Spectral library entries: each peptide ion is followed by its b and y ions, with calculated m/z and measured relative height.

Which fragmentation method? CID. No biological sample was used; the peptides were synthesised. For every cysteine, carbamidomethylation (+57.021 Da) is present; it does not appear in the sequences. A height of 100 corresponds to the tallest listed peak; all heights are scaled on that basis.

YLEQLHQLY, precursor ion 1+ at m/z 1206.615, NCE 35
(1025.542,100) (b8)
(912.457,86) (b7)
(784.399,39) (b6)
(560.283,15) (y4)
(801.425,15) (y6)
(647.340,5) (b5)
(673.367,4) (y5)
(930.468,4) (y7)
(534.256,2) (b4)
(1043.552,2) (y8)

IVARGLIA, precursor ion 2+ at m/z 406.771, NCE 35
(362.247,100) (b7++)
(600.383,94) (y6)
(610.404,48) (b6)
(213.160,30) (b2)
(723.488,28) (b7)
(203.139,15) (y2)
(305.705,7) (b6++)
(699.451,6) (y7)
(284.197,4) (b3)
(350.229,3) (y7++)
(440.298,3) (b4)
(529.346,3) (y5)
(373.245,2) (y4)
(249.163,1) (b5++)
(316.223,1) (y3)
(497.319,1) (b5)

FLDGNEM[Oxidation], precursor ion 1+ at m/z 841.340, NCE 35
(676.294,100) (b6)
(581.187,82) (y5)
(547.251,33) (b5)
(466.160,24) (y4)
(295.096,11) (y2)
(409.139,11) (y3)
(376.187,9) (b3)
(694.271,8) (y6)
(433.208,3) (b4)

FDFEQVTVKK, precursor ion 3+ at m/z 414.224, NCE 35
(489.785,100) (y8++)
(547.298,47) (y9++)
(547.779,29) (b9++)
(263.103,26) (b2)
(475.324,14) (y4)
(539.214,8) (b4)
(667.272,6) (b5)
(374.276,4) (y3)
(574.392,4) (y5)
(351.729,3) (y6++)
(702.451,3) (y6)
(147.113,2) (y1)
(238.166,2) (y4++)
(287.700,2) (y5++)
(275.208,1) (y2)

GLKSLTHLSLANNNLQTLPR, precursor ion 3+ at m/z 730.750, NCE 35
(960.039,100) (b18++)
(614.362,58) (y5)
(272.172,45) (y2)
(486.303,43) (y4)
(852.973,38) (b16++)
(561.338,34) (b11++)
(618.359,29) (b12++)
(946.521,29) (y17++)
(1069.575,28) (y9)
(675.380,26) (b13++)
(788.944,26) (b15++)
(903.497,24) (b17++)
(937.547,23) (b9)
(841.489,22) (y7)
(955.532,20) (y8)
(385.256,17) (y3)
(525.819,17) (b10++)
(1140.612,17) (y10)
(600.372,14) (b6)
(846.463,14) (y15++)
(850.515,13) (b8)
(1010.569,12) (y18++)
(1121.668,11) (b11)
(469.277,9) (b9++)
(1050.631,8) (b10)
(570.810,7) (y10++)
(670.868,7) (y12++)
(369.219,6) (b7++)
(386.240,6) (b4)
(425.761,6) (b8++)
(499.324,6) (b5)
(535.291,6) (y9++)
(627.352,6) (y11++)
(903.005,6) (y16++)
(1008.565,6) (b19++)
(795.939,5) (y14++)
(1253.696,5) (y11)
(1340.728,5) (y12)
(737.430,4) (b7)
(1235.711,4) (b12)
(299.208,3) (b3)
(727.446,3) (y6)
(300.689,2) (b6++)
(421.248,1) (y7++)
(1067.111,1) (y19++)